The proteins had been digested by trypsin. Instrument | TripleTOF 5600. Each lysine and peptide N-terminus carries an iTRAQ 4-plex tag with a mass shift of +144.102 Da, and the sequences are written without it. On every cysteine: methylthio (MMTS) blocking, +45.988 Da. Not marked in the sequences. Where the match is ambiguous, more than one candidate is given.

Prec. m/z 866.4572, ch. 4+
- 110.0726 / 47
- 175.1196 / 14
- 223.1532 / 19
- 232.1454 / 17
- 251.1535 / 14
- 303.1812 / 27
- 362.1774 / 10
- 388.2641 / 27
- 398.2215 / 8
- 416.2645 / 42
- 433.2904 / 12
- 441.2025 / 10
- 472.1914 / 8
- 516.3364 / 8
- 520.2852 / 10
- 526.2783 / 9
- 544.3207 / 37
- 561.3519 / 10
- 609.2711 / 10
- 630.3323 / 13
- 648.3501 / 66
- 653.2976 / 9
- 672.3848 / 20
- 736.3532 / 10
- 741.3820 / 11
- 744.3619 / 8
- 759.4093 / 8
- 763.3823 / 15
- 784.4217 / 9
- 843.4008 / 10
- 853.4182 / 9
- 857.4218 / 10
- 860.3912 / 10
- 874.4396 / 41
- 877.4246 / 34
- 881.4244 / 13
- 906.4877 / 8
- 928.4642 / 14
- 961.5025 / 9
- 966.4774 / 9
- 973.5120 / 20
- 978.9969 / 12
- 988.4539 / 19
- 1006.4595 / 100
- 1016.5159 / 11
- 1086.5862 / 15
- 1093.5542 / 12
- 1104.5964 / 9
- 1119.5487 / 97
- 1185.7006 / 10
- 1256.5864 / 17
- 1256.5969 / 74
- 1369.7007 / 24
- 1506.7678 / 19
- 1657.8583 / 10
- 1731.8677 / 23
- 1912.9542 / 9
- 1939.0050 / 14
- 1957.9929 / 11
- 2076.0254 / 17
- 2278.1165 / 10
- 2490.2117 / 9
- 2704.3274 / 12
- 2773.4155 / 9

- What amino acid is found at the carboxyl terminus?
  Arginine, i.e. R.

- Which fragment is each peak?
  175.1196 y1 +R, 520.2852 y4 +MTL, 648.3501 y5 +Q, 763.3823 y6 +D, 877.4246 y7 +N, 1006.4595 y8 +E, 1119.5487 y9 +L, 1256.5969 y10 +H, 1369.7007 y11 +L, 1506.7678 y12 +H, 2076.0254 y17, 2278.1165 y19 +SD, 2490.2117 y21 +LV, 2704.3274 y23 +DV, 1016.5159 y26^3 +QQS, 232.1454 b1 +S, 303.1812 b2 +A, 416.2645 b3 +L, 544.3207 b4 +Q, 672.3848 b5 +Q, 759.4093 b6 +S, 874.4396 b7 +D, 973.5120 b8 +V, 1086.5862 b9 +L, 1657.8583 b14, 978.9969 b17^2 +PTT, 630.3323 y5-H2O, 860.3912 y7-NH3, 988.4539 y8-H2O, 2773.4155 y24-H2O, 857.4218 b7-NH3, 1939.0050 b17-H2O, 388.2641 a3, 110.0726 imm H

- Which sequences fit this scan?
  SALQQSDVLVSDRNPTTHLHLENDQMTLR (confidence 99%)

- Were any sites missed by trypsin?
  n = 1; after R13.

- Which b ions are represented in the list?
  b1, b2, b3, b4, b5, b6, b7, b8, b9, b14 and b17.

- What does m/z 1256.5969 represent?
  You are looking at y10 at m/z 1256.5969, which corresponds to the last 10 residues (HLENDQMTLR), charge 1+.

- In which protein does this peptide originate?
  Beta sliding clamp (DN052_12735, A0A2W1KDE2), residues 264 to 292.